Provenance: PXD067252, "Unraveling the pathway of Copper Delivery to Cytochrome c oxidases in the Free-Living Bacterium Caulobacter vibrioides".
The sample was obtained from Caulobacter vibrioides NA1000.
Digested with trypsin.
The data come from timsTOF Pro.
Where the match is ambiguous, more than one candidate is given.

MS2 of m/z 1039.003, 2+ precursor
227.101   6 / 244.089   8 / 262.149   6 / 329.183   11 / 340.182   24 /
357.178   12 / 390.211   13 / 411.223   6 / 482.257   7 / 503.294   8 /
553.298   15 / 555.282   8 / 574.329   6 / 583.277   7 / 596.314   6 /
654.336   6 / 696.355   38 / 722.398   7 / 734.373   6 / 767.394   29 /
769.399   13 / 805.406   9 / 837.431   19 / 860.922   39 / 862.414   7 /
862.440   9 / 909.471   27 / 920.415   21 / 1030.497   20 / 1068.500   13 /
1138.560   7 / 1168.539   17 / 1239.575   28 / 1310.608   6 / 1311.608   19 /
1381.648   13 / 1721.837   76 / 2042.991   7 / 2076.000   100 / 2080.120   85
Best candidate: DAGLPEIAAATFDAC[+57.0215]ALQSR, probability 99%
PTMs: carbamidomethylation on C15
Formula: C88H141N25O31S
Calculated monoisotopic mass: 2075.9946 Da
Protein: Glycerol kinase (glpK, A0A0H3C917)
Residues: 368-387
Species: Caulobacter vibrioides
Precursor neutral mass: 2075.991 Da
Explained peaks:
ion	m/z
y16 2+	860.922
b7	696.355
b8	767.394
y11	1239.575
b10	909.471
y8	920.415
parent-NH3 2+	1030.497
y10	1168.539
int(PEIAAA)	553.298
y13	1381.648
y3	390.211
b4	357.178
a4	329.183
y7	805.406
b3	244.089
y4	503.294
b6	583.277
int(PEIAA)	482.257
int(PEIA)	411.223
y12	1310.608
y6	734.373
y2	262.149
int(PE)	227.101
y5	574.329